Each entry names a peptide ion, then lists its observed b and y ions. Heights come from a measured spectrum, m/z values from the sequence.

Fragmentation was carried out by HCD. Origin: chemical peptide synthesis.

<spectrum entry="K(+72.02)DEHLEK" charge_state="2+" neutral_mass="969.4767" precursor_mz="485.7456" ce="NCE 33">
<mass>147.113 276.155 316.150 328.174 389.239 526.298 655.341</mass>
<I>275 78 113 124 33 34 999</I>
<assignment>"y1" "y2" "b2" "y5++" "y3" "y4" "y5"</assignment>
</spectrum>

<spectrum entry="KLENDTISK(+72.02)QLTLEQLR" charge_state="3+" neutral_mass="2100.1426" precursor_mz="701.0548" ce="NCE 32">
<mass>175.119 242.186 273.156 288.203 371.229 416.262 436.764 485.272 545.304 551.293 600.299 615.322 644.367 671.864 759.436 814.430 872.520 901.463 1000.579 1101.579 1200.695 1229.637 1287.727</mass>
<I>489 36 43 127 74 88 30 38 318 88 135 142 75 25 999 397 471 295 208 22 16 58 85</I>
<assignment>"y1" "b2" "y4++" "y2" "b3" "y3" "y7++" "b4" "y4" "b9++" "b5" "b10++" "y10++" "b11++" "y6" "b7" "y7" "b8" "y8" "b9" "y9" "b10" "y10"</assignment>
</spectrum>

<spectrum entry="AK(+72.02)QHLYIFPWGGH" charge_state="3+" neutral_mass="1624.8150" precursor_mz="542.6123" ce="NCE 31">
<mass>156.077 213.098 270.120 272.160 277.130 325.685 350.664 407.216 456.199 537.278 553.252 650.362 700.320 707.369 813.425 926.509 976.468 1073.578 1089.552</mass>
<I>340 259 654 213 789 119 40 230 439 273 999 303 164 9 659 331 28 90 5</I>
<assignment>"y1" "y2" "y3" "b2" "y5++" "b5++" "y6++" "b6++" "y4" "b4" "y5" "b5" "y6" "b11++" "b6" "b7" "y8" "b8" "y9"</assignment>
</spectrum>

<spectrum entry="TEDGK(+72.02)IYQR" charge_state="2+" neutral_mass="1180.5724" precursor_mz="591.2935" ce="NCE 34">
<mass>175.119 231.098 303.178 346.124 390.224 403.146 418.735 466.241 579.325 603.262 716.346 779.441 836.462 951.489 1007.468 1080.532</mass>
<I>172 267 105 63 5 9 3 399 429 23 5 97 518 999 7 78</I>
<assignment>"y1" "b2" "y2" "b3" "y5++" "b4" "y6++" "y3" "y4" "b5" "b6" "y5" "y6" "y7" "b8" "y8"</assignment>
</spectrum>

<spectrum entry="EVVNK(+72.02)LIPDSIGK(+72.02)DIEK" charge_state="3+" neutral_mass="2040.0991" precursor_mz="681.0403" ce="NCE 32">
<mass>147.113 229.118 276.155 389.239 442.230 504.266 584.316 587.304 642.346 704.383 755.430 761.404 769.427 868.514 874.488 961.520 1167.626 1173.600 1286.684</mass>
<I>223 66 38 141 79 103 121 948 421 231 255 648 80 132 187 268 10 999 30</I>
<assignment>"y1" "b2" "y2" "y3" "b4" "y4" "b10++" "y10++" "b5" "y5" "b6" "y6" "b13++" "b7" "y7" "y8" "b10" "y10" "y11"</assignment>
</spectrum>

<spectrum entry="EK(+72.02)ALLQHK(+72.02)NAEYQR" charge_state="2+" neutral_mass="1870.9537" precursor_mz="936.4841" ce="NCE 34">
<mass>175.119 401.203 466.241 514.287 559.273 595.283 780.363 980.480 1117.538 1245.597 1358.681</mass>
<I>999 679 338 308 266 305 500 795 694 370 587</I>
<assignment>"y1" "b3" "y3" "b4" "y8++" "y4" "y6" "y7" "y8" "y9" "y10"</assignment>
</spectrum>

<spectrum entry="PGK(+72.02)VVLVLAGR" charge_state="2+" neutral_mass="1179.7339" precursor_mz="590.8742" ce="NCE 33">
<mass>155.081 175.119 232.140 303.178 355.198 416.262 454.266 513.837 515.330 553.334 628.414 666.419 727.482 765.487 826.551 878.571 1026.667 1083.688</mass>
<I>71 73 41 97 946 198 406 23 272 142 584 79 999 38 715 12 190 530</I>
<assignment>"b2" "y1" "y2" "y3" "b3" "y4" "b4" "y9++" "y5" "b5" "y6" "b6" "y7" "b7" "y8" "b8" "y9" "y10"</assignment>
</spectrum>

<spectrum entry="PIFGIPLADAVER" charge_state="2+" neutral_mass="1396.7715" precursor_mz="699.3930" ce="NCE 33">
<mass>175.119 211.144 304.162 358.213 415.234 435.738 474.267 528.318 589.294 625.371 660.331 773.415 870.468 983.552 1040.573 1187.642 1300.726</mass>
<I>88 244 5 64 315 45 146 50 17 5 37 31 999 38 145 330 23</I>
<assignment>"y1" "b2" "y2" "b3" "b4" "y8++" "y4" "b5" "y5" "b6" "y6" "y7" "y8" "y9" "y10" "y11" "y12"</assignment>
</spectrum>

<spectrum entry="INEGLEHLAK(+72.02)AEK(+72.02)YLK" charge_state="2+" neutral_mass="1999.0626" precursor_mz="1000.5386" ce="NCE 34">
<mass>147.113 228.134 260.197 357.177 414.198 423.260 623.376 823.456 1094.609 1377.701</mass>
<I>999 608 520 811 582 494 416 505 819 598</I>
<assignment>"y1" "b2" "y2" "b3" "b4" "y3" "y4" "y6" "y8" "b12"</assignment>
</spectrum>